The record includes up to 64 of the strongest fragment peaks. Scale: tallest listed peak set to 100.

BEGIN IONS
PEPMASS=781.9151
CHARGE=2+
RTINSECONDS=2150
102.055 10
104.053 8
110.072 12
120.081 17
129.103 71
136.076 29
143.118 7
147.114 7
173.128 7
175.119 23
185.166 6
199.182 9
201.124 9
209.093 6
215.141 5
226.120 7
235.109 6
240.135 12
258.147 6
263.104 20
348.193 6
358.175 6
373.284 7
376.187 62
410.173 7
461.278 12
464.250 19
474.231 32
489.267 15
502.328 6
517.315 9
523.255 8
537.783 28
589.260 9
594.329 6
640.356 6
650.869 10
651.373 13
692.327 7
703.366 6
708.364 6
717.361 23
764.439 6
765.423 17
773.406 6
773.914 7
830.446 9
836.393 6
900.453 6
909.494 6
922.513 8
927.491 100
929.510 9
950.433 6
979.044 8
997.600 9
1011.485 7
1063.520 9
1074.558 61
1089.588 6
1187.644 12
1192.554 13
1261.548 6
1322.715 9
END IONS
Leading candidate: FDLIFPLKDSPDR
How sure: 0.99
PTMs: none
Mass error: +1.0 ppm
Cleavages seen: 9 of 12
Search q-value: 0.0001
Protein's organism: Methanococcus maripaludis
Fragment ions: imm F at 120.081; y1 at 175.119; a2 at 235.109; b2 at 263.104; a3 at 348.193; b3-H2O at 358.175; b3 at 376.187; a4 at 461.278; y8^2 at 464.250; y4 at 474.231; b4 at 489.267; y9^2 at 537.783; y5 at 589.260; y10^2 at 594.329; y11^2 at 650.869; y11^2 13C at 651.373; y6 at 717.361; p-NH3^2 at 773.406; p-NH3^2 13C at 773.914; y7 at 830.446; y8 at 927.491; y9 at 1074.558; b9 at 1089.588; y10 at 1187.644

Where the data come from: Species listed for the study: Nitratidesulfovibrio vulgaris str. Hildenborough and Methanococcus maripaludis S2. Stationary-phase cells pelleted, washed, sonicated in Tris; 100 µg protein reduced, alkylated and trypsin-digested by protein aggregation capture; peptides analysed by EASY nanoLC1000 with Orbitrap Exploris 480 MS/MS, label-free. Conditions of this sample: treatment: monoculture; material: whole cells; medium: CCMA medium, anaerobic, 37 °C; time: stationary phase. The peptides come from proteins digested with trypsin. MS instrument: Orbitrap Exploris 480 | fragmentation: HCD.